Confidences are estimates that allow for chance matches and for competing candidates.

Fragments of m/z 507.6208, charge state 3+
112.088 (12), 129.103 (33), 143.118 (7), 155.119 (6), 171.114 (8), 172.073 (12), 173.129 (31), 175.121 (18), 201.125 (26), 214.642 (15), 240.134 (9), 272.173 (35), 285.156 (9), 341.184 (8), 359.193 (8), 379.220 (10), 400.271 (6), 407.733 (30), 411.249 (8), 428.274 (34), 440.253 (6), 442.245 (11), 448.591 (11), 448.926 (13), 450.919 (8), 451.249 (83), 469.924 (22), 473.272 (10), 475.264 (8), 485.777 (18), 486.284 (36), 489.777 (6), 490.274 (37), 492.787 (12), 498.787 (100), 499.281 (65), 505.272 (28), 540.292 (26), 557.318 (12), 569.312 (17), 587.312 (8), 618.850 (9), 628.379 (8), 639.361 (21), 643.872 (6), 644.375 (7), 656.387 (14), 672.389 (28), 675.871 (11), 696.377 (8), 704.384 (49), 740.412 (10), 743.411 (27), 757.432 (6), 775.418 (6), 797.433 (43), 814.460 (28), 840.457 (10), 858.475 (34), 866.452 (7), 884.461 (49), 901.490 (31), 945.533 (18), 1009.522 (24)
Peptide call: IGNVKPHM[Oxidation]EVKPR, probability 99%
Mods: oxidation on M8; Molecular formula: C66H113N21O18S; Bonds covered: 10 of 12; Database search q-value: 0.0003; Protein: Small ribosomal subunit protein uS7 (rpsG, A0A4P6HMJ3); Location: 66-78; Precursor neutral mass: 1519.841 Da; Termini: one end was not made by the enzyme
Labelled peaks: 704.384: y12^2, 486.284: precursor-64^3, 272.173: y2, 672.389: y12-64^2, 505.272: y8^2, 1009.522: y8, 469.924: y12^3, 175.121: y1, 945.533: y8-64, 569.312: y9^2, 112.088: imm. R-17, 675.871: y11^2, 473.272: y8-64^2, 618.850: y10^2, 285.156: b3, 450.919: y11^3, 628.379: y5, 171.114: b2, 644.375: y11-64^2 M+1, 143.118: a2, 643.872: y11-64^2, 775.418: y6, 400.271: y3

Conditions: Recorded for this sample: material: cells; genotype: wild type; treatment: electron donor: ethanol; dose: 20 mM; medium: sulfate basal medium with cobalt and vitamin B12; time: mid-exponential phase. Peptides were produced with trypsin as the protease. The mass spectrometer used was Orbitrap Exploris 480, with HCD as the fragmentation method.